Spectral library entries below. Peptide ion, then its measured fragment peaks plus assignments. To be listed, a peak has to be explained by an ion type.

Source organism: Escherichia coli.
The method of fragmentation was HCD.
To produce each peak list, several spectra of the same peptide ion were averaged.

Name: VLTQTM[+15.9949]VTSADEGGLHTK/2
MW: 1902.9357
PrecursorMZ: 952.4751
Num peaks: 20
185.1655 18 a2
213.1607 26 b2
248.1601 9 y2
296.1966 8 b3-H2O
313.1519 7 internal TQT-H2O
314.2081 9 b3
331.1620 10 internal TQT
385.2204 14 y3
525.3067 8 b5-H2O
612.3472 17 y6
741.3908 17 y7
838.4055 16 y8-H2O
856.4218 19 y8
927.4572 24 y9
996.4772 7 y10-H2O
1014.4893 42 y10
1097.5317 10 y11-H2O
1115.5352 100 y11
1196.5981 8 y12-H2O
1214.6051 64 y12
Confidence in the match: confident, 99%

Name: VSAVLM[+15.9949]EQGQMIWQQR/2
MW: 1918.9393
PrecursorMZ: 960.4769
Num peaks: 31
169.0972 13 b2-H2O
175.1192 38 y1
240.1344 65 b3-H2O
258.1446 66 b3
261.1273 14 internal LM[+15.9949]
303.1773 42 y2
329.2183 38 a4
357.2132 33 b4
371.2298 28 internal SAVL
431.2369 83 y3
470.2984 17 b5
553.3328 14 b6-CH4SO
600.2925 9 y4-NH3
730.3973 44 y5
746.3745 14 b7
861.4389 47 y6
874.4291 14 b8
928.4728 12 precursor-CH4SO²⁺
928.9732 15 precursor-CH4SO²⁺+i
929.4604 19 precursor-CH4SO²⁺+2i
989.5000 22 y7
1046.5176 100 y8
1059.5051 13 b10
1157.5583 18 y9-NH3
1174.5774 51 y9
1190.5547 10 b11
1286.6058 11 b12-NH3
1386.6553 26 y11-CH4SO
1450.6538 34 y11
1499.7375 18 y12-CH4SO
1563.7386 24 y12
Confidence in the match: confident, 99%